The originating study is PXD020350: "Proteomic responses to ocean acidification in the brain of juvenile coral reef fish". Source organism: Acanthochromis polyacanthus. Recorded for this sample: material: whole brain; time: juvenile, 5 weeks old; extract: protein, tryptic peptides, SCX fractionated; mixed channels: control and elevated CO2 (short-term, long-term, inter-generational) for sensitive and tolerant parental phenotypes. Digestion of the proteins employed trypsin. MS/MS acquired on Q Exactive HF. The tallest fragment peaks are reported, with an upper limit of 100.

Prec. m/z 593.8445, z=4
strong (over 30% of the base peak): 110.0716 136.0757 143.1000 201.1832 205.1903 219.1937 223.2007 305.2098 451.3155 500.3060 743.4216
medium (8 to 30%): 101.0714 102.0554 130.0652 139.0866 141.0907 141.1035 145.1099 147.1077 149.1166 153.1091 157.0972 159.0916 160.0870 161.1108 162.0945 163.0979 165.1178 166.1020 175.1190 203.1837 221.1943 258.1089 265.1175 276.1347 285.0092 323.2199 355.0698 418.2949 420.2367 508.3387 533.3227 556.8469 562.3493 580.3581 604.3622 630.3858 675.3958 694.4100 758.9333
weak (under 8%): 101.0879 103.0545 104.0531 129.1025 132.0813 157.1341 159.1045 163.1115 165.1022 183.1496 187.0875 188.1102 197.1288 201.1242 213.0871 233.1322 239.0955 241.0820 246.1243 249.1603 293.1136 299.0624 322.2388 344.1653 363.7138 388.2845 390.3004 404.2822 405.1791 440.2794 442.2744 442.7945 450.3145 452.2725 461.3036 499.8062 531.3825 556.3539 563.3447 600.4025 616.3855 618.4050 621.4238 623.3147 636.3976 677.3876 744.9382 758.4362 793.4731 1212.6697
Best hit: [+304.2054]-FK[+304.2054]DIFQEIYEK[+304.2054] (prob. 0.99)
Modifications: an iTRAQ 8-plex tag on the N-terminus, an iTRAQ 8-plex tag on K2 and an iTRAQ 8-plex tag on K11
Error: -2.8 ppm
Intensity explained: 29%
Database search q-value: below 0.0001
Taxon: Acanthochromis polyacanthus
Measured neutral mass: 2371.349 Da
Residues whose order the peaks leave open: F1-K2
Assignments: 451.3155 (y1); 580.3581 (y2); 743.4216 (y3); 442.7945 (b2++); 500.3060 (b3++); 556.8469 (b4++); 630.3858 (b5++); 694.4100 (b6++); 758.9333 (b7++); 562.3493 (y2-H2O); 101.0714 (imm(Q)); 102.0554 (imm(E)); 136.0757 (imm(Y)); 305.2098 (whole tag)
Probable second peptide in the scan: [+304.2054]-DLAAIEDK[+304.2054]LGDLGK[+304.2054] [z=4] - 508.3387 (y2); 533.3227 (b2); 604.3622 (b3); 621.4238 (y3); 675.3958 (b4); 793.4731 (y5)